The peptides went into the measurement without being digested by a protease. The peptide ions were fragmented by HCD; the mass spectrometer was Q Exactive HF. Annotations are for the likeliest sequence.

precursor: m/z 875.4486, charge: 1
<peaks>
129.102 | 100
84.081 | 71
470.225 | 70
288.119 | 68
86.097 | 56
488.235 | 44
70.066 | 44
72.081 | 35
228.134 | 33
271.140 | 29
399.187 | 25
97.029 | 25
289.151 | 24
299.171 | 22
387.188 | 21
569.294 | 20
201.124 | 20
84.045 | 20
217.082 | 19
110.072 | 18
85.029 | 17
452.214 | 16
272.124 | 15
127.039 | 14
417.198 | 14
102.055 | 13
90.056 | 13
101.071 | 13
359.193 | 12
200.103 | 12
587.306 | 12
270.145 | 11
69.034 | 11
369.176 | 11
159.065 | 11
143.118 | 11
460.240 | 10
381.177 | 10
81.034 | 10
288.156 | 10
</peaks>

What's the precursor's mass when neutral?
874.441 Da, calculated as (m/z − 1.00728) × 1.

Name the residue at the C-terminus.
The residue is alanine (A).

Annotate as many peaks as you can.
470.225: b5-H2O | 288.119: SEA internal | 86.097: L/I immonium | 488.235: b5 | 72.081: V immonium | 271.140: y3-H2O | 399.187: b4-H2O | 289.151: y3 | 299.171: AVQ internal | 387.188: SEAV internal | 569.294: b6-H2O | 201.124: b2 | 84.045: E-H2O immonium | 417.198: b4 | 102.055: E immonium | 90.056: y1 | 101.071: Q immonium | 587.306: b6 | 460.240: a5 | 288.156: b3

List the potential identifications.
1) SLSEAVQAA, probability 98%

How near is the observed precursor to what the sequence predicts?
Taking 875.4469 as the calculated m/z, the error equals +2.0 ppm.